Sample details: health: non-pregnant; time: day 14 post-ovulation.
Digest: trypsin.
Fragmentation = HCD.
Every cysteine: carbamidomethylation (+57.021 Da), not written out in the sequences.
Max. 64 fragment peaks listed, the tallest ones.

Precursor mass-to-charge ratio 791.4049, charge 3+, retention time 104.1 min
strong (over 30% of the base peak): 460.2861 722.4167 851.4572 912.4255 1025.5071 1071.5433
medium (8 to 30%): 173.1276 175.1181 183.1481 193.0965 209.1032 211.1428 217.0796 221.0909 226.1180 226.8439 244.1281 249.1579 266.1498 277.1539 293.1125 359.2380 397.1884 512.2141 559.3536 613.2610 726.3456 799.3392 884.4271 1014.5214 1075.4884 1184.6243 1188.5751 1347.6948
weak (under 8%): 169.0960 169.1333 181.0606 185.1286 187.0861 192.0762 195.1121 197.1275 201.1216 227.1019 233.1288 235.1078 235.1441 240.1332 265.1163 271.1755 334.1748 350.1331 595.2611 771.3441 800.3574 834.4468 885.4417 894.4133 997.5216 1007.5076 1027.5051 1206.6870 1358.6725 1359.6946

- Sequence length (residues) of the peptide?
  20 residues in total.

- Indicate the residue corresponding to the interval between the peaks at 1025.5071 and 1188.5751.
  The gap comes to 163.0680. The residue that fits is tyrosine (Y), residue mass 163.0633.

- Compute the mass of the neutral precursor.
  By the relation M = (m/z − 1.00728) × 3, M is 2371.193 Da.

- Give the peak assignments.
  - y9, 1071.5433
- y6, 722.4167
- b8, 912.4255
- y7, 851.4572
- b9, 1025.5071
- y4, 460.2861
- y8, 1014.5214
- y10, 1184.6243
- y1, 175.1181
- y5, 559.3536
- PPAMD internal, 512.2141
- GY-CO internal, 193.0965
- b10, 1188.5751
- y11, 1347.6948
- LY-CO internal, 249.1579
- a2, 183.1481
- b2, 211.1428
- PPAM internal, 397.1884
- YE internal, 293.1125
- a8, 884.4271
- y3, 359.2380
- VT-CO internal, 173.1276
- GY internal, 221.0909
- DT internal, 217.0796
- PPA internal, 266.1498
- PPAMDT internal, 613.2610
- LY internal, 277.1539
- b7, 726.3456
- VT internal, 201.1216
- GYE internal, 350.1331
- YE-CO internal, 265.1163
- y2-NH3, 271.1755
- PA internal, 169.0960
- b8-H2O, 894.4133
- b12, 1358.6725
- PP internal, 195.1121
- AI internal, 185.1286
- YLG internal, 334.1748

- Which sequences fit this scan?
  IPPAMDTWLYLGYEYVTAIR
Match probability: 99%

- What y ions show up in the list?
  y1, y3, y4, y5, y6, y7, y8, y9, y10 and y11.

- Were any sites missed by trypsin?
  No site was missed.